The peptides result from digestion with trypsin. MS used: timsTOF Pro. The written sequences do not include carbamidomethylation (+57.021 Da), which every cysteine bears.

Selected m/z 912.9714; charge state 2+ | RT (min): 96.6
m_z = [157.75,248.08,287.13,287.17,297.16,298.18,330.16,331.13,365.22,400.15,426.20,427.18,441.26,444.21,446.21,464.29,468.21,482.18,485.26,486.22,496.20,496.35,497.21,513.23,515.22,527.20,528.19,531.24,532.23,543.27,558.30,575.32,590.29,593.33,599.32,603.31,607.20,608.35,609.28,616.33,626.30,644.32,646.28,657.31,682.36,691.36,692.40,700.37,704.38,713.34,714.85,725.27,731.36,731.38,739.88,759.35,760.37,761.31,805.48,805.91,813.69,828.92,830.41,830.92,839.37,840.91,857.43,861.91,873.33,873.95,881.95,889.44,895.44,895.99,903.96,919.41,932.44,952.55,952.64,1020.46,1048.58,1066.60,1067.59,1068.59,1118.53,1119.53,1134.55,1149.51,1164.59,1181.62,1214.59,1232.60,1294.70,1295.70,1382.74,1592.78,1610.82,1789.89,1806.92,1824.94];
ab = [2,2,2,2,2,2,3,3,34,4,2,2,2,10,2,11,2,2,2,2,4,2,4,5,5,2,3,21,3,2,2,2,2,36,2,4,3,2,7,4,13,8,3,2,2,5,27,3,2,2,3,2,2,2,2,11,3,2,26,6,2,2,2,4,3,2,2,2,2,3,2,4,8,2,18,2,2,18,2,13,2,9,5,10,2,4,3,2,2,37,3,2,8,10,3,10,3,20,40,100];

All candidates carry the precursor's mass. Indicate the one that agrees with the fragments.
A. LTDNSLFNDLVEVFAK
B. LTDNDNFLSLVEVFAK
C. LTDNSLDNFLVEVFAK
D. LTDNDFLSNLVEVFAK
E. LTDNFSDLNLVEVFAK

C fits best. b and y ion matches: 16 for A, 12 for B, 19 for C, 12 for D and 12 for E.

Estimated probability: 99%
Interpreted peaks:
365.22  y3
464.29  y4
593.33  y5
692.40  y6
805.48  y7
952.55  y8
1066.60  y9
1181.62  y10
1294.70  y11
691.36  y12 2+
1610.82  y14
805.91  y14 2+
330.16  b3
444.21  b4
531.24  b5
644.32  b6
759.35  b7
1020.46  b9
1232.60  b11
575.32  y5-H2O
1048.58  y9-H2O
1164.59  y10-NH3
682.36  y12-H2O 2+
739.88  y13-NH3 2+
1592.78  y14-H2O
426.20  b4-H2O
427.18  b4-NH3
513.23  b5-H2O
1214.59  b11-H2O
903.96  precursor-H2O 2+
1824.94  precursor
331.13  int TDN
1295.70  y11 isotope